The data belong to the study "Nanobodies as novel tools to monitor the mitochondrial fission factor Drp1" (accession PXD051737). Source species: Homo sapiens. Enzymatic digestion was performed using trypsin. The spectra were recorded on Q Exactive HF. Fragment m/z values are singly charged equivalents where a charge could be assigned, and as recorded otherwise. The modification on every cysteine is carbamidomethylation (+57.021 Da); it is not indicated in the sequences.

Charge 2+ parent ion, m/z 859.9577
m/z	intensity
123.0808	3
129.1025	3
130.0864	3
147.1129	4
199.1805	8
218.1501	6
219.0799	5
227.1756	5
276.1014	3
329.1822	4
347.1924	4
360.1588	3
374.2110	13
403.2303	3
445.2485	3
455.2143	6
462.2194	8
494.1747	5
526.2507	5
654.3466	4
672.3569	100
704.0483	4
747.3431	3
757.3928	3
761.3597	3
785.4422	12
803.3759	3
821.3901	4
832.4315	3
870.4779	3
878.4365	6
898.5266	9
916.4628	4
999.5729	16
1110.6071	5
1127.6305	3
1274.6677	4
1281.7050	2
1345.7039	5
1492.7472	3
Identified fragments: 129.1025 y1-H2O, 130.0864 y1-NH3, 147.1129 y1, 199.1805 a2, 218.1501 y2, 219.0799 internal M(+15.99)A, 227.1756 b2, 276.1014 internal M(+15.99)Q, 329.1822 y3-H2O, 347.1924 y3, 374.2110 b3, 445.2485 b4, 455.2143 internal PIDE, 462.2194 y4, 494.1747 internal M(+15.99)AM(+15.99)Q, 526.2507 internal PIDEA, 654.3466 y6-H2O, 672.3569 y6, 757.3928 b7-CH4SO, 785.4422 y7, 803.3759 b7-H2O, 821.3901 b7, 870.4779 b8-CH4SO, 898.5266 y8, 916.4628 b8-H2O, 999.5729 y9, 1110.6071 y10-NH3, 1127.6305 y10, 1274.6677 y11, 1281.7050 y12-CH4SO, 1345.7039 y12, 1492.7472 y13
Possible identities:
#1 LIM(+15.99)AM(+15.99)QTLIPIDEAK | 99%
Modified residues: oxidation on M3 and oxidation on M5
Monoisotopic mass: 1717.8994 Da
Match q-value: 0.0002
Taxon: Homo sapiens
Neutral mass: 1717.901 Da
Order not fixed by the main ion series: P10-I11